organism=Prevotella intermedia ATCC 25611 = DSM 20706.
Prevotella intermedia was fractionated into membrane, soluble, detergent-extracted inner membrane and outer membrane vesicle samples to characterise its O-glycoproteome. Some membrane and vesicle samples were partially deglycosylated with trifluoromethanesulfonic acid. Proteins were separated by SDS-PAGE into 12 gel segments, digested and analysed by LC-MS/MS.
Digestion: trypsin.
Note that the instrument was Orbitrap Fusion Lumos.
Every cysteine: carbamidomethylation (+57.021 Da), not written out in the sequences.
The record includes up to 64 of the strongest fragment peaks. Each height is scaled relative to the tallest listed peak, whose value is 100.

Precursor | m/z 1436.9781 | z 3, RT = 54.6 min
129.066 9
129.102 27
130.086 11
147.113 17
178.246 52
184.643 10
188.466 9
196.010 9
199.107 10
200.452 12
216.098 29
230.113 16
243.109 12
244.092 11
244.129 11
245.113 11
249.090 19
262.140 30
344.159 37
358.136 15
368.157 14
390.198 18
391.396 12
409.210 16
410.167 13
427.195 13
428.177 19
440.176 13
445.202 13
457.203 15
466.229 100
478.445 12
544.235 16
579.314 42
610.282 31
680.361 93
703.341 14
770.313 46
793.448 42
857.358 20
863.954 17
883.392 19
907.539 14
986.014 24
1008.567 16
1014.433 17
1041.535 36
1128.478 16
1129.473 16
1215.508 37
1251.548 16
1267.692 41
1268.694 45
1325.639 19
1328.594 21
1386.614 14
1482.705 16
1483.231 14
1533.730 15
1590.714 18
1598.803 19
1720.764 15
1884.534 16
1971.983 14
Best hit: VGANDSPNSQVDNDNKYWIAQGQAM[Oxidation]FNLSNMLCGYNEK (0.90)
Modified residues: oxidation on M25; Mass error: +4.1 ppm; Bonds covered: 11 of 37; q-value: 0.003; Residues the ladder does not order: V1-D5, P7-N27, G34-Y35, N36-E37
Fragment matches: y1 at 147.113, y3 at 390.198, y5 at 610.282, y6 at 770.313, y7 at 883.392, y8 at 1014.433, y9 at 1128.478, y10 at 1215.508, y11 at 1328.594, b5 at 457.203, b6 at 544.235, y1-NH3 at 130.086, b5-NH3 at 440.176, a2 at 129.102, int(GAN) at 243.109, int(GAND) at 358.136, int(PNSQ) at 427.195, y9 isotope at 1129.473
Probable co-eluting peptide: TNQTM[Oxidation]M[Oxidation]QDDFTNAQMTGFDQPFKDNTPYTIITIGFDK/3 at m/z 1436.31, with b2 at 216.098, y2 at 262.140, b3 at 344.159, y3 at 409.210, b4 at 445.202, y4 at 466.229, y5 at 579.314, y6 at 680.361, y7 at 793.448, y11 at 1267.692